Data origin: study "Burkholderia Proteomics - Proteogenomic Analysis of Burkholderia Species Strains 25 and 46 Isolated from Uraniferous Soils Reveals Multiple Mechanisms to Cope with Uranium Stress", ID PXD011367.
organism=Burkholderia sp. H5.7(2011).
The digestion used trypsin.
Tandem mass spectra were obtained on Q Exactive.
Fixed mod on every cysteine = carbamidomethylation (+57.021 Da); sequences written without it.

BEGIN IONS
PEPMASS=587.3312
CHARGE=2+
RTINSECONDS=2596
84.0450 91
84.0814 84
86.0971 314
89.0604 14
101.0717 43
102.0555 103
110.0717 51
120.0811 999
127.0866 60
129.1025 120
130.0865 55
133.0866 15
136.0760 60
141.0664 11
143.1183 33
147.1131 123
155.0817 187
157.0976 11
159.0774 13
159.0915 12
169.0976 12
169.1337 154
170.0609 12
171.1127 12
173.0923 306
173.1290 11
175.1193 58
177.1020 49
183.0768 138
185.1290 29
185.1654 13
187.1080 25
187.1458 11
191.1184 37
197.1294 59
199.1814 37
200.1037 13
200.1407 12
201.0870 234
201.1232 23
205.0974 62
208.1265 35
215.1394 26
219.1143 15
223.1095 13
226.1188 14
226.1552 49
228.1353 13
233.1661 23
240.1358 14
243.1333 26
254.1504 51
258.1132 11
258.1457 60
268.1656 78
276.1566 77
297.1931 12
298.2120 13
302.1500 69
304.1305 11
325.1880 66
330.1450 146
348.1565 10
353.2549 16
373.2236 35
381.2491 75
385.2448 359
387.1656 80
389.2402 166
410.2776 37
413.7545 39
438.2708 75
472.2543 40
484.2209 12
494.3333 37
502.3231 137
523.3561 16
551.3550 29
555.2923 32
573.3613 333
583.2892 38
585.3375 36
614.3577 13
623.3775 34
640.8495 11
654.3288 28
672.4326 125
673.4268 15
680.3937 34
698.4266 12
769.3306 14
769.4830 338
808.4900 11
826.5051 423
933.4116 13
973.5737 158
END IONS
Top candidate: EAFGPVAILEK [0.99]
Modified residues: none
Calculated monoisotopic mass: 1172.6441 Da
Mass error: +3.2 ppm
Intensity explained: 85%
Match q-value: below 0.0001
Observed mass: 1172.648 Da
Stretches of unproven order: E1-A2
Identified fragments: 84.05 is Imm-E-H2O, 84.08 is Imm-K-NH3, 86.10 is Imm-L/I, 102.06 is a1, 120.08 is Imm-F, 127.09 is int. GP-CO, 129.10 is y1-H2O, 130.09 is y1-NH3, 143.12 is int. VA-CO, 147.11 is y1, 155.08 is int. GP, 169.13 is int. PV-CO, 171.11 is int. VA, 173.09 is a2, 177.10 is int. FG-CO, 183.08 is b2-H2O, 185.13 is int. AI, 191.12 is int. AF-CO, 197.13 is int. PV, 201.09 is b2, 205.10 is int. FG, 215.14 is int. LE-CO, 219.11 is int. AF, 243.13 is int. LE, 254.15 is int. GPV, 258.15 is y2-H2O, 268.17 is int. PVA, 276.16 is y2, 298.21 is int. AIL, 302.15 is int. FGP, 325.19 is int. GPVA, 330.15 is b3-H2O, 348.16 is b3, 381.25 is int. PVAI, 385.24 is y7 2+, 387.17 is b4-H2O, 389.24 is y3, 413.75 is y8 2+, 484.22 is b5-H2O, 494.33 is int. PVAIL, 502.32 is y4, 573.36 is y5, 583.29 is b6-H2O, 623.38 is int. PVAILE, 654.33 is b7-H2O, 672.43 is y6, 769.48 is y7, 808.49 is y8-H2O, 826.51 is y8, 973.57 is y9